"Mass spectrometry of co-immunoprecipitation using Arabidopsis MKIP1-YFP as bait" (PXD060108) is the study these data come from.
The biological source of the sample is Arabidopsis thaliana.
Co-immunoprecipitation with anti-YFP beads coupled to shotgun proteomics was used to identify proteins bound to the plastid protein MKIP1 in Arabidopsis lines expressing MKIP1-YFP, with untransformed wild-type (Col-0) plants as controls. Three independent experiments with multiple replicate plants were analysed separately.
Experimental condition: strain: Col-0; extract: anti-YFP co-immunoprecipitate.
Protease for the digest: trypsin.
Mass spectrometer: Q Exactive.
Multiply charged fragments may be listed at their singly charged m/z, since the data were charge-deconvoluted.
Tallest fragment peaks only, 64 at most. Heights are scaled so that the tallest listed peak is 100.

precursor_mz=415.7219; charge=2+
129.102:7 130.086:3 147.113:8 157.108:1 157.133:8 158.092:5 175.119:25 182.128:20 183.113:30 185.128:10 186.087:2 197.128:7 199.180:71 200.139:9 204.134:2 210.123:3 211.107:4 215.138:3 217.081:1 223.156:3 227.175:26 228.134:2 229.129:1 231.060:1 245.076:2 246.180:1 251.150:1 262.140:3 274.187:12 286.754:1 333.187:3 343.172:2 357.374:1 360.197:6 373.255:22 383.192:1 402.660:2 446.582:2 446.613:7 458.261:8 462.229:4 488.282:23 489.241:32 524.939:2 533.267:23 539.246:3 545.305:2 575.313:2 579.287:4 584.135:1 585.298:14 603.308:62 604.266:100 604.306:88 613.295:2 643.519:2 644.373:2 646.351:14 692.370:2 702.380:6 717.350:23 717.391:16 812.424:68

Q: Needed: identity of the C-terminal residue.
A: Arginine, symbol R.

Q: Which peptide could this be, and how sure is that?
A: LLDENAR
Reliability: very high
Also possible: -

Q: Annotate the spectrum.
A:
y(1)-H2O: 157.108
y(1)-NH3: 158.092
y(1): 175.119
a(2): 199.180
b(2): 227.175
y(2)-NH3: 229.129
y(3)-NH3: 343.172
y(3): 360.197
y(4): 489.241
y(5): 604.266
y(6): 717.350
Likely co-fragmented peptide: QVDDVVR, charge 2, m/z 415.72; its peaks: b(2) 228.134, y(2) 274.187, y(3) 373.255, y(4) 488.282, y(5) 603.308, y(6) 702.380